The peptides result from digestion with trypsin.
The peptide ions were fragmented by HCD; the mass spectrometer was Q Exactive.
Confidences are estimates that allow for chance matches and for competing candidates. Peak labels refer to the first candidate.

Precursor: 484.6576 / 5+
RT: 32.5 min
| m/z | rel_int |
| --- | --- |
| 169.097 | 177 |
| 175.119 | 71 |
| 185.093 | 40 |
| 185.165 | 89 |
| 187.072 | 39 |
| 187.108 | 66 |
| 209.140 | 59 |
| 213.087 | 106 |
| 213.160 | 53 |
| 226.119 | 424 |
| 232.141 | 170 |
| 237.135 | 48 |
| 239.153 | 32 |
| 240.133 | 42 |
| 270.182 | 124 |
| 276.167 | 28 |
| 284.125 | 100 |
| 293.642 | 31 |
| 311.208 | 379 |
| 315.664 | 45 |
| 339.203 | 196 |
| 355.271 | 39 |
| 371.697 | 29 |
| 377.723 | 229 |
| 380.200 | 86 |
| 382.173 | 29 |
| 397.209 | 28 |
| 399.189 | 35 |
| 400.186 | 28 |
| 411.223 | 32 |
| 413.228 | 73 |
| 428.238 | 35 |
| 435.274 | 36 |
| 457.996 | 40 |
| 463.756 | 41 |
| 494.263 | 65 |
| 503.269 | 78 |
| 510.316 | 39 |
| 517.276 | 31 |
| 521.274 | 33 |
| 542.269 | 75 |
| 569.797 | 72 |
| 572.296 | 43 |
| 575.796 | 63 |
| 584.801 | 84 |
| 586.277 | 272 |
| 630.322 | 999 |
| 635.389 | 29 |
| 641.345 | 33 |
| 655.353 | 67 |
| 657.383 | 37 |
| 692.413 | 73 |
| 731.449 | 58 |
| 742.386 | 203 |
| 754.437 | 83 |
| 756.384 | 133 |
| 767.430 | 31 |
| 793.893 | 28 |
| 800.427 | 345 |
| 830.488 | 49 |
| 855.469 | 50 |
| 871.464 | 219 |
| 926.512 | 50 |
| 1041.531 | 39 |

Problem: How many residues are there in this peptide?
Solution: Residues: 20.

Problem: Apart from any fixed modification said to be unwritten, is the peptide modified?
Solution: No, there is none to report.

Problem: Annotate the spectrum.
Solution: 742.386: y6; 339.203: int. QPI; 169.097: b3-NH3++; 284.125: int. PDA; 380.200: y10+++; 584.801: b9++; 503.269: b8++; 542.269: y4; 413.228: y3; 569.797: y10++; 175.119: y1; 655.353: y5; 494.263: b8-H2O++; 575.796: b9-H2O++; 855.469: y7; 926.512: y8; 240.133: b2-NH3; 463.756: y8++; 1041.531: y9; 428.238: y7++; 641.345: b10++; 521.274: y9++; 239.153: b2-H2O; 371.697: y6++; 276.167: y2; 397.209: int. LPDA

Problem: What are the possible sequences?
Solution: {"KQPIHHYTYLPDALSLEHTR": "99%"}